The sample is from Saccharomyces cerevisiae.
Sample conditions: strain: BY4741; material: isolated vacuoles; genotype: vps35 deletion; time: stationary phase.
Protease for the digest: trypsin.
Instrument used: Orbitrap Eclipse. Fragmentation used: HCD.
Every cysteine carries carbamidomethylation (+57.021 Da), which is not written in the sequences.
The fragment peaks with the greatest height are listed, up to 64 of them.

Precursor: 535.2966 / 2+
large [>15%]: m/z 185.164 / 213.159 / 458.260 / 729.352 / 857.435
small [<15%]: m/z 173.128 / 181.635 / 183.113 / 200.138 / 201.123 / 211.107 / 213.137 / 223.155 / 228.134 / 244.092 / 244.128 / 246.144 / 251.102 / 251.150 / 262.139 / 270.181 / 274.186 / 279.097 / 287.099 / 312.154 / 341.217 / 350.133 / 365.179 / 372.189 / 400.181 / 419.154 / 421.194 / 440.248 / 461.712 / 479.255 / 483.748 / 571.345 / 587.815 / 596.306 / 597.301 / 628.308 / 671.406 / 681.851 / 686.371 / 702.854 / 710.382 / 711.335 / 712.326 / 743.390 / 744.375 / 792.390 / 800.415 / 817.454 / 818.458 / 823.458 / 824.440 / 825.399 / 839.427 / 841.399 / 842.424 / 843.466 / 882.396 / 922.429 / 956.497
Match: LVGGGDLPVDK - 0.99
Modified residues: none | Formula: C47H80N12O16 | Intensity explained: 65% | Protein: MAP-homologous protein 1 (MHP1, P43638) | Protein positions: 1252-1262 | Species: Saccharomyces cerevisiae | Observed mass: 1068.579 Da | Residues whose order the peaks leave open: P8-V9, D10-K11
Peak identities:
m/z 185.16: a2+
m/z 213.16: b2+
m/z 244.13: y2-H2O+
m/z 262.14: y2+
m/z 270.18: b3+
m/z 287.10: internal-GGGD
m/z 312.15: internal-PVD
m/z 440.25: y4-H2O+
m/z 458.26: y4+
m/z 571.35: y5+
m/z 686.37: y6+
m/z 743.39: y7+
m/z 800.42: y8+
m/z 839.43: y9-H2O+
m/z 857.44: y9+
m/z 956.50: y10+